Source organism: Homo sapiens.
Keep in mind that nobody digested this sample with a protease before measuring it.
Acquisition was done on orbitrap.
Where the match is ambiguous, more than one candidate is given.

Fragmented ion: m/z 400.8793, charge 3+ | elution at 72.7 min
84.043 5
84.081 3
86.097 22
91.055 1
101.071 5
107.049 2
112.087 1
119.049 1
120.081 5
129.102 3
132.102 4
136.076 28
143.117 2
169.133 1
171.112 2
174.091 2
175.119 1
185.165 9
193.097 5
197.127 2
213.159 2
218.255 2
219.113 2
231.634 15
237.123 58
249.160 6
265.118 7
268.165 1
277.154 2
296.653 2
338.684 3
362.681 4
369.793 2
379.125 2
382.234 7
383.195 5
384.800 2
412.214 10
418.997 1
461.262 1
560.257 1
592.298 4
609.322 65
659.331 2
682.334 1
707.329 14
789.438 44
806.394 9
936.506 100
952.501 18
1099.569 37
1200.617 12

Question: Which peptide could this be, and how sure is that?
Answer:
1. TYLVDMRRF - near certain

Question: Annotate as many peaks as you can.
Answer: {"936.506": "y_7", "609.322": "y_4", "237.123": "a_2", "1099.569": "y_8", "136.076": "immonium Y", "86.097": "immonium L/I", "707.329": "y_5-NH3", "1200.617": "parent", "412.214": "y_6 2+", "185.165": "int LV-CO", "806.394": "y_6-NH3", "265.118": "b_2", "249.160": "int YL-CO", "120.081": "immonium F", "362.681": "y_5 2+", "592.298": "b_5", "213.159": "int LV", "277.154": "int YL", "296.653": "y_4-NH3 2+", "461.262": "y_3-NH3", "112.087": "immonium R-NH3"}

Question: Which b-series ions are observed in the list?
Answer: b2 and b5.